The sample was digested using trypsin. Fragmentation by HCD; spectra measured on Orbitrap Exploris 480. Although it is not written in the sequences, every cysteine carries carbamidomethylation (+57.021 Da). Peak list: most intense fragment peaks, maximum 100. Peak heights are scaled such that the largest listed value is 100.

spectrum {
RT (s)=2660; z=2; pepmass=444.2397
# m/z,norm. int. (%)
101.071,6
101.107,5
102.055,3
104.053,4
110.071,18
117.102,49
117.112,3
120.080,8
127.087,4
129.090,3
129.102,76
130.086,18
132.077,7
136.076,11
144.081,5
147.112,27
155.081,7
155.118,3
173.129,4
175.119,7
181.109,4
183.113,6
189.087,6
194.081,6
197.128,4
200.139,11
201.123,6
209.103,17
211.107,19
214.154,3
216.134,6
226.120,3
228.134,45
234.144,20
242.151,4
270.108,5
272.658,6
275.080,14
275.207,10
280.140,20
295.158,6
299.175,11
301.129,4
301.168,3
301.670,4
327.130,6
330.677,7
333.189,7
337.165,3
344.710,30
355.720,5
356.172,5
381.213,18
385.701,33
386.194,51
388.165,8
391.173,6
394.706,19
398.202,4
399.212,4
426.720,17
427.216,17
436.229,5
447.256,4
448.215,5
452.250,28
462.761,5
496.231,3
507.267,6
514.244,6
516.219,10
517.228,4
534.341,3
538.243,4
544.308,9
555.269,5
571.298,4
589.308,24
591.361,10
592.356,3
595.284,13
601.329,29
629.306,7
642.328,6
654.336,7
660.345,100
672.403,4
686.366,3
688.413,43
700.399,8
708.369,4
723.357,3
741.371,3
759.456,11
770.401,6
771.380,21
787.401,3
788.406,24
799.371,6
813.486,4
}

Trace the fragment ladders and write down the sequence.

A neutral mass of 886.465 Da follows from the precursor at m/z 444.2397 with charge 2+.

With water plus a proton (19.018) as the starting point, the y ladder from the C-terminus reads:
y1 147.112: +128.094 = K
y2 234.144: +87.032 = S
y3 381.213: +147.069 = F
y4 452.250: +71.037 = A
y5 589.308: +137.058 = H
y6 660.345: +71.037 = A
y7 788.406: +128.061 = Q
Last y ion to whole peptide (MH+): 99.07 = V

We read the b series from the N-terminus, starting from a proton (1.007):
b2 228.134: +227.127 = possibly A + R, or L/I + N, or Q + V
b4 436.229: +208.095 = possibly A + H
b5 507.267: +71.038 = A
b6 654.336: +147.069 = F
b7 741.371: +87.035 = S
Going from the last b ion to the whole peptide (MH+ minus water): 128.09 = K

It matches VQAHAFSK, which is 886.466 Da by calculation.

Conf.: very high, 99%
Ions assigned: Q immonium at 101.07, K immonium at 101.11, H immonium at 110.07, F immonium at 120.08, y1-H2O at 129.10, y1-NH3 at 130.09, y1 at 147.11, int(AH-CO) at 181.11, a2 at 200.14, int(AH) at 209.10, b2-NH3 at 211.11, y2-H2O at 216.13, b2 at 228.13, y2 at 234.14, int(AHA) at 280.14, y5^2 at 295.16, y6^2 at 330.68, int(HAF) at 356.17, y3 at 381.21, y7-H2O^2 at 385.70, y7-NH3^2 at 386.19, y7^2 at 394.71, b4 at 436.23, y4 at 452.25, b5 at 507.27, y5-H2O at 571.30, y5 at 589.31, b6 at 654.34, y6 at 660.35, b7-H2O at 723.36, b7 at 741.37, y7-NH3 at 771.38, y7 at 788.41